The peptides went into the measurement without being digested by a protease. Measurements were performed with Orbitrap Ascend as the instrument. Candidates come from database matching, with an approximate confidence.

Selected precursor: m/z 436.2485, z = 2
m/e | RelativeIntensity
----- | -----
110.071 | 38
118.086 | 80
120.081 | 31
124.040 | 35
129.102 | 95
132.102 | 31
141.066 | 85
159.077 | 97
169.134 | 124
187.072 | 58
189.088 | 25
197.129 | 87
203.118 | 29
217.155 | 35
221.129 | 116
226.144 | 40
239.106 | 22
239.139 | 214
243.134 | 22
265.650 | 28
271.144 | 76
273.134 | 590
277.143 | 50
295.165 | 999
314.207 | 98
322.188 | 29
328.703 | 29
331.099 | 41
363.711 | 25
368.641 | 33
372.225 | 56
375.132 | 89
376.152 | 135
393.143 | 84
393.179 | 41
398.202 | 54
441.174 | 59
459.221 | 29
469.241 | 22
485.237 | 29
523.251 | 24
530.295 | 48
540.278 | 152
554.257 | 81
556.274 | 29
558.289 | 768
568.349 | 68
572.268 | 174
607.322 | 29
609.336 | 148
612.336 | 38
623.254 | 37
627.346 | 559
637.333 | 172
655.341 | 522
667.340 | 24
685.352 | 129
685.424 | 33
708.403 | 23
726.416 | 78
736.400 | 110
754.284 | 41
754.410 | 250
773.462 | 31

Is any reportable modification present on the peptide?
No, none.

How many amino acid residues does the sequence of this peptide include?
Residues: 9.

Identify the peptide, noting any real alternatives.
GEKGSVPVV (prob. 0.99)

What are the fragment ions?
118.09 is y1+ | 217.16 is y2+ | 314.21 is y3+ | 685.42 is y7+ | 187.07 is b2+ | 459.22 is b5+ | 558.29 is b6+ | 655.34 is b7+ | 754.41 is b8+ | 540.28 is b6-H2O+ | 637.33 is b7-H2O+ | 736.40 is b8-H2O+ | 159.08 is a2+ | 530.30 is a6+ | 627.35 is a7+ | 726.42 is a8+ | 372.23 is int KGSV

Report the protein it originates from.
Zinc finger FYVE domain-containing protein 16 (ZFYVE16, Q7Z3T8), residues 1030 to 1038.